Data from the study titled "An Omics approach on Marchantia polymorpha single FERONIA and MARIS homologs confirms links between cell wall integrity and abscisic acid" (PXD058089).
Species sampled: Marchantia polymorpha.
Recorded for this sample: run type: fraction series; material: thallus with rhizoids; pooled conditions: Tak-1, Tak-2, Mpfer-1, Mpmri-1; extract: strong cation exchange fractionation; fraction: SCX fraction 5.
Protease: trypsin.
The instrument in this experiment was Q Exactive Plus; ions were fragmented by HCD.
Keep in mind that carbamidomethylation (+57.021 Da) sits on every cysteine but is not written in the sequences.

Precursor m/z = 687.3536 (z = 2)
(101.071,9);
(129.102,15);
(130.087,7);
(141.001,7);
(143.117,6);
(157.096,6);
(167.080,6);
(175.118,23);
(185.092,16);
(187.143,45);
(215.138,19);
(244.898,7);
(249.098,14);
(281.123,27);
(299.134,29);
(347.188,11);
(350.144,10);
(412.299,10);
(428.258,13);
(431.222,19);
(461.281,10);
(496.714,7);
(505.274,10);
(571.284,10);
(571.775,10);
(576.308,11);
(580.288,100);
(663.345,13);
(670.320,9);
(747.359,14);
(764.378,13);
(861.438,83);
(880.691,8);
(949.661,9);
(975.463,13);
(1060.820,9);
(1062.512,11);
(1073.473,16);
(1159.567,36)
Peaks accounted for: 157.096 (int. PS-CO), 167.080 (int. PS-H2O), 175.118 (y(1)), 185.092 (int. PS), 187.143 (a(2)), 215.138 (b(2)), 281.123 (int. PSN-H2O), 299.134 (int. PSN), 431.222 (y(9)²⁺), 505.274 (y(5)), 571.284 (y(12)-H2O²⁺), 571.775 (y(12)-NH3²⁺), 576.308 (y(6)), 580.288 (y(12)²⁺), 663.345 (y(7)), 747.359 (y(8)-NH3), 764.378 (y(8)), 861.438 (y(9)), 1062.512 (y(11)), 1159.567 (y(12))
Likeliest peptide: TLPSNPTSAAATSR
Probability correct: 99%
Other candidates: n/a
Modifications: none; Elemental formula: C56H96N18O22; Precursor mass error: -1.5 ppm; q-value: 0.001; From protein: DNA/RNA-binding domain-containing protein (AXG93_1335s1060, A0A176W884); Position in protein: 2-15; Organism: Marchantia polymorpha; Order not shown by the fragments: T1-L2, S4-N5, A10-S13